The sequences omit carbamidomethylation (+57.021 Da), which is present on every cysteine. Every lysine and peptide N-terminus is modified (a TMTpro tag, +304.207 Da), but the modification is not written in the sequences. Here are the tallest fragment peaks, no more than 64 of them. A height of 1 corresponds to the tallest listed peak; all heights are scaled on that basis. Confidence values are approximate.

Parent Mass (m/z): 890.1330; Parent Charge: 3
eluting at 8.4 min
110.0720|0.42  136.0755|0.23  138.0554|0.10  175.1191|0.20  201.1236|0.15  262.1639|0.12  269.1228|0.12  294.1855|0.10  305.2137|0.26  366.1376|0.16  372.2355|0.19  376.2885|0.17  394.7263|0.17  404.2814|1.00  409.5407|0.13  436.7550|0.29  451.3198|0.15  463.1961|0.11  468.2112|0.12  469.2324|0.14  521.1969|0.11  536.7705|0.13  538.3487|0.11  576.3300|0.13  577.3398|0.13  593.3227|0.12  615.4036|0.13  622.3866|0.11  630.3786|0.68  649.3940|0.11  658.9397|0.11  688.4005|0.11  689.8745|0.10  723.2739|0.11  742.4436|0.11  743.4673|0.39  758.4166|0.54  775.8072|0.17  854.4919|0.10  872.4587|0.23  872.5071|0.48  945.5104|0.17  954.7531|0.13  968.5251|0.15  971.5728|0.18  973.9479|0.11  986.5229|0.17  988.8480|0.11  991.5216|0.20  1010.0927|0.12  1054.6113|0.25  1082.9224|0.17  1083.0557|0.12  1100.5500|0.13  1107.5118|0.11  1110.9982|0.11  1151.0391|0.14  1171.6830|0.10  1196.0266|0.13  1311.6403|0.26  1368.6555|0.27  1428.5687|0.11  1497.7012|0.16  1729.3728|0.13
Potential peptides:
* VPEIEVTVEGPNNNNPQTSAVR	very strong
PTMs: only the fixed ones; Chemical formula: C107[13C]7H187N31[15N]2O40; Precursor mass error: -0.6 ppm; Cleavages seen: 12 of 21; Source protein: General transcription factor II-I (GTF2I, P78347); Protein's organism: Homo sapiens; Observed mass: 2667.377 Da
Fragment matches: y1 = 175.1191 | internal VT = 201.1236 | internal GPN = 269.1228 | whole tag = 305.2137 | a1 = 376.2885 | b1 = 404.2814 | internal PEIE = 469.2324 | b3 = 630.3786 | b4 = 743.4673 | y7 = 758.4166 | b5-H2O = 854.4919 | y8 = 872.4587 | b5 = 872.5071 | b6 = 971.5728 | b7-H2O = 1054.6113 | y10 = 1100.5500 | b8 = 1171.6830 | y12 = 1311.6403 | y13 = 1368.6555 | y14 = 1497.7012

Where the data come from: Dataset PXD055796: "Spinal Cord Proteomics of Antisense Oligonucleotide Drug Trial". The sample was prepared from Homo sapiens. Conditions of this sample: run type: fraction series; material: spinal cord tissue; extract: high-pH reversed-phase peptide fraction; fraction: 60. Digest: trypsin. Run on Orbitrap Astral, fragmented with HCD.